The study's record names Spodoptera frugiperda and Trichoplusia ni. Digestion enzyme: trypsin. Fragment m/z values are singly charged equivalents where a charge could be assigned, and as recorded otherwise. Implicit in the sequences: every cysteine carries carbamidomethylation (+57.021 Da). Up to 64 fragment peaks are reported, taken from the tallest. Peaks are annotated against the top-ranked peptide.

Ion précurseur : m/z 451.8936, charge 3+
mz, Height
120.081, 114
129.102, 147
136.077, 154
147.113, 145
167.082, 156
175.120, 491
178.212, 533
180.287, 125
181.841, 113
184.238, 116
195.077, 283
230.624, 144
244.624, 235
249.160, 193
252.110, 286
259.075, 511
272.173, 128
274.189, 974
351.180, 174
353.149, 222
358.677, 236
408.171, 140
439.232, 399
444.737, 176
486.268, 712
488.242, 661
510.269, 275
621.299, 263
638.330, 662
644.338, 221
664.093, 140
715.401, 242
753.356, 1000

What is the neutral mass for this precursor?
From (m/z − 1.00728) × 3 we get 1352.659 Da.

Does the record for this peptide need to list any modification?
No, there is none to report.

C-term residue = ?
Arginine, R.

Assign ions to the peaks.
136.077 [imm. Y], 175.120 [y1+], 244.624 [b4++], 252.110 [b2+], 351.180 [b3+], 358.677 [b6++], 439.232 [y3+], 488.242 [b4+], 510.269 [y4+], 621.299 [y5-NH3+], 638.330 [y5+], 753.356 [y6+]

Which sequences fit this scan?
HNVHLDQAYTR
Confidence in the match: 0.99

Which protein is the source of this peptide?
Zinc finger protein 583-like isoform X3 (LOC113505461, A0A7E5WT45, Trichoplusia ni), residues 367 to 377.

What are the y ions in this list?
y1, y3, y4, y5 and y6.